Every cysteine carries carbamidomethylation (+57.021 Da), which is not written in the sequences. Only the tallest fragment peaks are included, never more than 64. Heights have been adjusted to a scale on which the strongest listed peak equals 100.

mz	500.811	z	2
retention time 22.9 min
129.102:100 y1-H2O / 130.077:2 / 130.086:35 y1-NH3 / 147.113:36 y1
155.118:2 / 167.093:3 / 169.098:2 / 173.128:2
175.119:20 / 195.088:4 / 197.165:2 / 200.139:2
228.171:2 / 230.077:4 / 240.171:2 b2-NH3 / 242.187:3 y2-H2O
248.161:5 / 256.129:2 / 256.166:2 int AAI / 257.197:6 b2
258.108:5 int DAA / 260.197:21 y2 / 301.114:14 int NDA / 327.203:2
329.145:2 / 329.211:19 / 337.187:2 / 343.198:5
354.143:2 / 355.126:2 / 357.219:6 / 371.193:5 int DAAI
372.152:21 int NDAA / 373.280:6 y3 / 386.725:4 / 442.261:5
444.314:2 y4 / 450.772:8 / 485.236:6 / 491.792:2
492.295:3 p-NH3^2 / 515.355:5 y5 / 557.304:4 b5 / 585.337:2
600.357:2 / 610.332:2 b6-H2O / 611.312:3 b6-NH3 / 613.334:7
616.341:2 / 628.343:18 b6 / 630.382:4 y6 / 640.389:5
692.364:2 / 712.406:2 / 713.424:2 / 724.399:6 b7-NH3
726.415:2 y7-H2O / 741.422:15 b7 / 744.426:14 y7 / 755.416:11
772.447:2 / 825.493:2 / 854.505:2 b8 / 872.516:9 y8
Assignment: KKNDAAILK
Confidence: 99%
PTMs: none | Monoisotopic mass: 999.6077 Da | Share of listed intensity explained: 69% | Bond coverage: 8 of 8 | Observed mass: 999.607 Da

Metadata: Organism(s): Treponema denticola ATCC 35405. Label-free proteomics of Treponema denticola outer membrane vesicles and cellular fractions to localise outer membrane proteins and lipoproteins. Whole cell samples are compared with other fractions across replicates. The sample: strain: ATCC 35405. Proteins were cut into peptides with trypsin. The mass spectrometer was Q Exactive.